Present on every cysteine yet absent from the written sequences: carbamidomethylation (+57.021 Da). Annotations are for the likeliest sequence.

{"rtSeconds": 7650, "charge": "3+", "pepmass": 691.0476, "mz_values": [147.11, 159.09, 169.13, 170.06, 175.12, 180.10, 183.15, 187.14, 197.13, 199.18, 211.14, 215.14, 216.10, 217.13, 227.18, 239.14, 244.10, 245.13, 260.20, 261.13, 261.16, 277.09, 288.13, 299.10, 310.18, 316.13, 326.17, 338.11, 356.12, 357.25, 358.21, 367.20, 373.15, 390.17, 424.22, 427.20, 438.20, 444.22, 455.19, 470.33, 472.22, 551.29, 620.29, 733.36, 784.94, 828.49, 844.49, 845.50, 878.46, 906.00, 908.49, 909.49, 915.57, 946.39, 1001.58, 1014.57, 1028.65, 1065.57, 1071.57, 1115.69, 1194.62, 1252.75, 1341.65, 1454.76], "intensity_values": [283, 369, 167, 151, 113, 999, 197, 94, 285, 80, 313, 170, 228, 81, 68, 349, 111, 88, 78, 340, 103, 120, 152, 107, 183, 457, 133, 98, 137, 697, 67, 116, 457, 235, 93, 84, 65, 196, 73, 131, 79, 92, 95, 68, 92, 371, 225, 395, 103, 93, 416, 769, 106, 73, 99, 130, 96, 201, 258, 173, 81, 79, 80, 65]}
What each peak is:
y1	147.11
y2	260.20
y3	357.25
y4	470.33
y8	915.57
y9	1028.65
y10	1115.69
y11	1252.75
y14 2+	784.94
y16 2+	906.00
b2	261.13
b3	390.17
b12	1341.65
b2-CH4SO	197.13
b3-CH4SO	326.17
Call: LM(+15.99)EITSQHSLNAFLLPIK
Confidence: almost certain, 99%
PTMs: oxidation on M2; Calculated monoisotopic mass: 2070.1183 Da; Matched intensity: 23%; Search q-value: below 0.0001; Protein match: GMP synthase [glutamine-hydrolyzing] (Gmps, Q4V7C6); Taxon: Rattus norvegicus; Order not fixed by the main ion series: L1-M2, T5-Q7, N11-A12, F13-L14
Likely interfering peptide: WEGVPFILM(+15.99)SGK (2+, m/z 690.36): b2 316.13, b3 373.15, y4 438.20, b4 472.22, y5 551.29, y8 908.49

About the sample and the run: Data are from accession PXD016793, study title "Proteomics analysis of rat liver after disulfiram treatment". Taxon: Rattus norvegicus. Proteins were subjected to digestion with trypsin. Spectra from Q Exactive, fragmentation method HCD.